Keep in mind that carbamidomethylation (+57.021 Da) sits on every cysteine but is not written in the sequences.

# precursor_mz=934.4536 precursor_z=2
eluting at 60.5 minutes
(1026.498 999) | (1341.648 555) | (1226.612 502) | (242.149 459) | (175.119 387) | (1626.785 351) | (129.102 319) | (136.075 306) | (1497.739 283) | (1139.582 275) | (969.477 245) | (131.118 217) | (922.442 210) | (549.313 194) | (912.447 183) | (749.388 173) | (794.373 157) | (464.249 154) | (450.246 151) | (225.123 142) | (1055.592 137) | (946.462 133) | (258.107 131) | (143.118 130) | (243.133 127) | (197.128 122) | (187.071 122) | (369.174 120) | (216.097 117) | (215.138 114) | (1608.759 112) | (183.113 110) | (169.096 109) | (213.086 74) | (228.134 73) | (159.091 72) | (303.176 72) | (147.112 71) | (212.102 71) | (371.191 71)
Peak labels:
Imm-Y	136.08
y1	175.12
int. EG	187.07
b2-NH3	225.12
int. LGG	228.13
b2	242.15
int. QE	258.11
y2	303.18
b3	371.19
y3	450.25
y4	549.31
y6	749.39
y7	912.45
y8	969.48
y9	1026.50
y10	1139.58
y11	1226.61
y12	1341.65
y14	1497.74
y15-H2O	1608.76
y15	1626.79
Matches: {"IQEGVDSLGGYAEVFQR": "90%"}
Modifications: none; Formula: C82H126N22O28; Cleavages seen: 13 of 16; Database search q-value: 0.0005; From protein: Acetyl-coenzyme A carboxylase carboxyl transferase subunit beta domain-containing protein (PTTT1_LOCUS11168, A0A8J9X1Y7); Residues whose order the peaks leave open: I1-Q2, G4-V5, A12-E13

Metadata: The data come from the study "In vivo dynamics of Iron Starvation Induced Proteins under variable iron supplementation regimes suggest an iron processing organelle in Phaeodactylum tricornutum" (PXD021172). The sample derives from Phaeodactylum tricornutum. Conditions of this sample: material: cells. The proteins had been digested by trypsin. The mass spectrometer used for acquisition was Q Exactive Plus.